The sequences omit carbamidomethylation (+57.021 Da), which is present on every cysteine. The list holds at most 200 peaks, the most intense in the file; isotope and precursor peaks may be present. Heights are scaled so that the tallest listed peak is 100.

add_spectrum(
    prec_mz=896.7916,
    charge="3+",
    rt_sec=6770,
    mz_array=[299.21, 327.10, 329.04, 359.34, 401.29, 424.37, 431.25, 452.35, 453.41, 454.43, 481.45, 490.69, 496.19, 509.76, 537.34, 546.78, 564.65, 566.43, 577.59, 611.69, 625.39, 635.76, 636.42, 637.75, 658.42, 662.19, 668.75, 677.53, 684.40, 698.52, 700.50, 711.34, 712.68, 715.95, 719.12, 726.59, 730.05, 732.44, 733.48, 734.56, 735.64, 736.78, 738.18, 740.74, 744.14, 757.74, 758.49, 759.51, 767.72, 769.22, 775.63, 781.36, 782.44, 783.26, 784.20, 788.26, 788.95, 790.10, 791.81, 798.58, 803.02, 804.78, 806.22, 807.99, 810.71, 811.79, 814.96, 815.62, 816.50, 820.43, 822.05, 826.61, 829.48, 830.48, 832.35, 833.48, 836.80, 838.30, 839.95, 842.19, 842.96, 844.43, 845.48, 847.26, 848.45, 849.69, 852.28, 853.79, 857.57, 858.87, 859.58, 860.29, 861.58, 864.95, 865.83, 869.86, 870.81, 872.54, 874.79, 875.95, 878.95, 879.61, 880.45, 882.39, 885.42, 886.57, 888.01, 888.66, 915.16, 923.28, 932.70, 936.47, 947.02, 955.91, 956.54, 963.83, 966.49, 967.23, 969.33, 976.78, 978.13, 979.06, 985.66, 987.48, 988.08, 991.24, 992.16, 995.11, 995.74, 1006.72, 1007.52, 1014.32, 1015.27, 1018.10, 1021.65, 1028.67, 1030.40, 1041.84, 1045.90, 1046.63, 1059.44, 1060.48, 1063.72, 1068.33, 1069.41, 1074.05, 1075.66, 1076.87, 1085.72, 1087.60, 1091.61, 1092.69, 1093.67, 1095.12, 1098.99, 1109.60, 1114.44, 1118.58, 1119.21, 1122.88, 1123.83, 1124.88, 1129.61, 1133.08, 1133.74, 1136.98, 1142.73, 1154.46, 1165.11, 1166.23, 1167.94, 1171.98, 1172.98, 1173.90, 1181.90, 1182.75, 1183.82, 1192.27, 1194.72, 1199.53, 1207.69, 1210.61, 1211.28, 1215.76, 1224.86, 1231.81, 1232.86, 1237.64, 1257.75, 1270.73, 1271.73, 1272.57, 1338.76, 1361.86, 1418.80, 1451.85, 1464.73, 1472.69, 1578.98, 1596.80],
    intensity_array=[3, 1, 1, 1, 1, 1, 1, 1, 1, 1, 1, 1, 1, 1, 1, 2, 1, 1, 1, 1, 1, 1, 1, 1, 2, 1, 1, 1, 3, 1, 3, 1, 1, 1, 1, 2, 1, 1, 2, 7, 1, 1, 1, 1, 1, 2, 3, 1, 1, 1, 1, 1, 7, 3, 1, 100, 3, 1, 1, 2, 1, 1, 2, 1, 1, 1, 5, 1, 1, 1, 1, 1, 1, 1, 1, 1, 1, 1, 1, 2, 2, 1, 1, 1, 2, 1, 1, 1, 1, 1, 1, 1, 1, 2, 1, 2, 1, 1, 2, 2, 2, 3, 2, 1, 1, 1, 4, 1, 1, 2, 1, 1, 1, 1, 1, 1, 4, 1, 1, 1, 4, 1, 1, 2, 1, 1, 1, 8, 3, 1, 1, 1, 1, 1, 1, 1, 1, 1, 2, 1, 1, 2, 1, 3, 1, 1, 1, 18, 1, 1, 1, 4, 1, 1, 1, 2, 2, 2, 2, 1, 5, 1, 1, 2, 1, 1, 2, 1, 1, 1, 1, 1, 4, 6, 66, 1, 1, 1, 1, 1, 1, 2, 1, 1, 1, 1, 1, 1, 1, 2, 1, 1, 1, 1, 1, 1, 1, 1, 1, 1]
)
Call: YYPIYGSSELGK(+8)DDPFNPAIALNK(+8), probability 0.99
Monoisotopic mass: 2687.3454 Da | Protein: Protein DltD (dltD, A0A0H3K6Z5) | Protein positions: 63-86 | Measured neutral mass: 2687.353 Da | Residues the ladder does not order: P3-I4, G11-D14, F16-N17, P18-K24
Interpreted peaks:
y7 734.56
y9 995.74
y10 1092.69
y14^2 758.49
y15^2 814.96
y16^2 879.61
y17^2 923.28
y19^2 995.11
y20^2 1076.87
y22^2 1181.90
y22^3 788.26
b5 700.50
b6 757.74
b9 1060.48
b17^2 978.13
y22-18^2 1172.98
a2 299.21
y7+i 735.64
y10+i 1093.67

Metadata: The biological material was derived from Staphylococcus aureus subsp. aureus str. Newman. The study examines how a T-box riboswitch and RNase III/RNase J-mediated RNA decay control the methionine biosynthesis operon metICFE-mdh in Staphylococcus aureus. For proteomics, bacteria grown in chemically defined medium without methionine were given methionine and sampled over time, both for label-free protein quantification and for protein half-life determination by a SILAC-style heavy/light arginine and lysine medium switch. Peptides were produced with trypsin as the protease. Fragmentation method: CID. Fragment masses are of low resolution, good to about 0.5 m/z.